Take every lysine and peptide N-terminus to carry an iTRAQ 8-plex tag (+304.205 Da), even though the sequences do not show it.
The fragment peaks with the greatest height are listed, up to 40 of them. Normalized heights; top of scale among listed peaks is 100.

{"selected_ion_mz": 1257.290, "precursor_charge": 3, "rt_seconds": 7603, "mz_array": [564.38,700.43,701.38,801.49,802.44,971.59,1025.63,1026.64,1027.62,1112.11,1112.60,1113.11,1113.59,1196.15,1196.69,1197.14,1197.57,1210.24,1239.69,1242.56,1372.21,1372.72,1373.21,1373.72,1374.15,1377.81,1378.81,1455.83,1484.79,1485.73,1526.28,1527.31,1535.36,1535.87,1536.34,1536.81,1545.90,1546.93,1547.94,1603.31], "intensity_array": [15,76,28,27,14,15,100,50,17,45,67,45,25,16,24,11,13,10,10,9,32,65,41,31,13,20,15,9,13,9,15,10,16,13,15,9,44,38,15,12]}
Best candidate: GAMPPAPVPPGTPAPPGPAAM[+15.9949]MPDGTLGLTPPTTER with an M+2 precursor, 30%; alternatively GAMPPAPVPPGTPAPPGPAAMM[+15.9949]PDGTLGLTPPTTER with an M+2 precursor, 30%
Observed mass: 3768.848 Da (M+2 peak)
Fragment annotation, taking the likeliest candidate: 700.43 y6, 801.49 y7, 971.59 y9, 1112.11 y22(2+), 1196.15 y24(2+), 1372.21 y28(2+), 1603.31 y33(2+), 564.38 b3, 1025.63 b8, 1377.81 b12, 1545.90 b14, 701.38 y6 M+1, 802.44 y7 M+1, 1026.64 b8 M+1, 1378.81 b12 M+1, 1546.93 b14 M+1

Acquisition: Derived from Rattus norvegicus. Recorded for this sample: strain: Sprague Dawley; material: primary neonatal cardiomyocytes; treatment: anti-Flag immunoprecipitation; medium: DMEM/F12 with 10% fetal bovine serum; mixed conditions: 3 Flag-MEF2A transfected and 3 non-transfected control IPs. The proteins had been digested by trypsin. Instrument = Orbitrap Fusion; fragmentation = CID. Fragment m/z values are accurate only to about 0.5.